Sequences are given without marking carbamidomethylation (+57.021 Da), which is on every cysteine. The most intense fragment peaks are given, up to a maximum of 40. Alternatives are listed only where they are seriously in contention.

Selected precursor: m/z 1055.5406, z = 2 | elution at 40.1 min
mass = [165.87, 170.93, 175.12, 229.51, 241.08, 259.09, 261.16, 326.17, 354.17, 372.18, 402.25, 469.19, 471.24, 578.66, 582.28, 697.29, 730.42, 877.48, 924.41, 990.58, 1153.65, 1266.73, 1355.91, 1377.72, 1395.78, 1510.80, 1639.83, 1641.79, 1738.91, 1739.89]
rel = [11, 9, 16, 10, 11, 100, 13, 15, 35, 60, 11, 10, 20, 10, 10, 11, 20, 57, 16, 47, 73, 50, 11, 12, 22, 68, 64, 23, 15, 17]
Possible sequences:
1) EEIVEN[Deamidated]EIYIFTNINIR, probability 0.99
Modifications: deamidation on N6
Molecular formula: C95H148N22O32
Precursor mass error: +1.7 ppm
Cleavages seen: 12 of 16
Fragment matches:
y1	175.12
y3	402.25
y6	730.42
y7	877.48
y8	990.58
y9	1153.65
y10	1266.73
y11	1395.78
y12	1510.80
y13	1639.83
y14	1738.91
b2	259.09
b3	372.18
b4	471.24
b2-H2O	241.08
b3-H2O	354.17
b5-H2O	582.28
IF internal	261.16

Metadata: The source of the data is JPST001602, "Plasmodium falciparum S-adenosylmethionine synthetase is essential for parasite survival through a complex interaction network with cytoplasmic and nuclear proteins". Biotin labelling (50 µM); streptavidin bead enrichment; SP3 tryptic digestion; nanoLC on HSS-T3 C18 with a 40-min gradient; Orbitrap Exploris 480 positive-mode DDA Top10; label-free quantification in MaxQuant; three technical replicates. Sample conditions: organism: Plasmodium falciparum; strain: NF54; extract: streptavidin pull-down of biotinylated proteins; method: nanoLC-MS/MS Orbitrap Exploris 480 DDA positive mode. The enzyme used for digestion was trypsin. MS/MS fragmentation: HCD.